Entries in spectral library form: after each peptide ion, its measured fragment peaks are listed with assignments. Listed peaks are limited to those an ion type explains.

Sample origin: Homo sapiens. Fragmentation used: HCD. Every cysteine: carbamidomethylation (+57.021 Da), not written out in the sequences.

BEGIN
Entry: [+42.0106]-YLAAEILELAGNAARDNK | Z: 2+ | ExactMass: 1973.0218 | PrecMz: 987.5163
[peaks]
102.06|0.17[immonium E] 129.10|0.29[y1-H2O] 130.09|0.19[y1-NH3]
147.11|0.25[y1] 201.09|0.24[internal AE] 261.16|0.35[y2]
532.28|0.08[y4] 674.36|0.09[y6] 788.40|0.19[y7]
816.44|0.58[b7] 828.40|0.08[y8-NH3] 845.42|0.76[y8]
899.44|0.09[y9-NH3] 916.46|1.00[y9] 945.48|0.35[b8]
978.50|0.08[prec-H2O(2+)] 979.01|0.28[prec-NH3(2+)] 1029.54|0.59[y10]
1141.58|0.14[y11-NH3] 1158.59|0.80[y11] 1271.67|0.74[y12]
1384.74|0.16[y13]
END
ID confidence: very strong, 99%